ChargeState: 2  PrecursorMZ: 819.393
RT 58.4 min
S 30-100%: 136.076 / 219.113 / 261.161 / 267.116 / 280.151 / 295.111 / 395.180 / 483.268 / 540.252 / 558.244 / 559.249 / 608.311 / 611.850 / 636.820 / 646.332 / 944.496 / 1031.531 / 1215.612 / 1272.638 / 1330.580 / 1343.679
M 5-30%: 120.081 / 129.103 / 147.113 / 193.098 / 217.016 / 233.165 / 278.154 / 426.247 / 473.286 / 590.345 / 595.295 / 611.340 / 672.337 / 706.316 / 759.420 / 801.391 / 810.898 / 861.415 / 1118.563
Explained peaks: a2 (267.116); y12(2+) (608.311); y6 (646.332); y5 (483.268); b2 (295.111); y9 (944.496); Imm-Y (136.076); y12 (1215.612); y10 (1031.531); y13 (1272.638); y14 (1343.679); y13(2+) (636.820); y7 (759.420); y11 (1118.563); y4 (426.247); y14(2+) (672.337)
Candidate sequences:
1) YMAGPSSGQIYGPGPR | 0.99
Theoretical neutral mass: 1636.7668 Da; Explained intensity: 56%; Bond coverage: 10 of 15; Protein: Lipoma-preferred partner homolog (Lpp, Q8BFW7); Organism: Mus musculus; Measured neutral mass: 1636.771 Da; Peptide ends: one end was not made by the enzyme; Residues whose order the peaks leave open: Y1-M2, G8-Q9, P13-R16

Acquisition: Species: Mus musculus. Experimental condition: genotype: wild type; health: healthy. Digestion enzyme: trypsin. Which instrument and fragmentation? Q Exactive HF-X and HCD.